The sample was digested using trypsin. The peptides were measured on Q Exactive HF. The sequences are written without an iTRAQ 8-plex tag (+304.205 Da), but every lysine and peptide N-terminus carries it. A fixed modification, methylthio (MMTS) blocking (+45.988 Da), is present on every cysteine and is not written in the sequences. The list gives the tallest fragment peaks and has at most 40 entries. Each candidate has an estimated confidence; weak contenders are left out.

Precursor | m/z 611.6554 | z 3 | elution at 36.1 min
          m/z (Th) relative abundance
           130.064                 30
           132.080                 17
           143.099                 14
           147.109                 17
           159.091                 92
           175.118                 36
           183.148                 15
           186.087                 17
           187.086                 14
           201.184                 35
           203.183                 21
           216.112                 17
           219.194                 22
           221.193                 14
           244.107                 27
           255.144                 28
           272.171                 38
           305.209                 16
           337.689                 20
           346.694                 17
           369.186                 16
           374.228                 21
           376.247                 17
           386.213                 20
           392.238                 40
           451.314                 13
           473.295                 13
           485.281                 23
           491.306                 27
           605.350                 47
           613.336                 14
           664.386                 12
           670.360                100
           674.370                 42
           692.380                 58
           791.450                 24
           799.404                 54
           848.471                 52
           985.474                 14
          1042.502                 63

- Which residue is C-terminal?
  Arginine (R).

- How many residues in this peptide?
  A total of 14 residues.

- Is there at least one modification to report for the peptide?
  No, none.

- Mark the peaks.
  175.12 = y1 +R; 272.17 = y2 +P; 386.21 = y3 +N; 485.28 = y4 +V; 613.34 = y5 +Q; 670.36 = y6 +G; 799.40 = y7 +E; 985.47 = y8 +W; 1042.50 = y9 +G; 392.24 = b1 +S; 491.31 = b2 +V; 605.35 = b3 +N; 692.38 = b4 +S; 791.45 = b5 +V; 848.47 = b6 +G; 255.14 = y2-NH3; 369.19 = y3-NH3; 473.30 = b2-H2O; 674.37 = b4-H2O; 664.39 = a4; 186.09 = GQ internal; 216.11 = GW-CO internal; 244.11 = GW internal; 159.09 = Imm-W; 305.21 = tag ion

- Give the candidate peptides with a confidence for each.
  - SVNSVGWEGQVNPR, 0.99

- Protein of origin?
  acetyl-CoA C-acyltransferase (CFC21_094613, A0A9R1MWS8), residues 171 to 184 (not unique: other genes encoding it, 3).

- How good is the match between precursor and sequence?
  By calculation the m/z is 611.6567, which means an error of -2.2 ppm.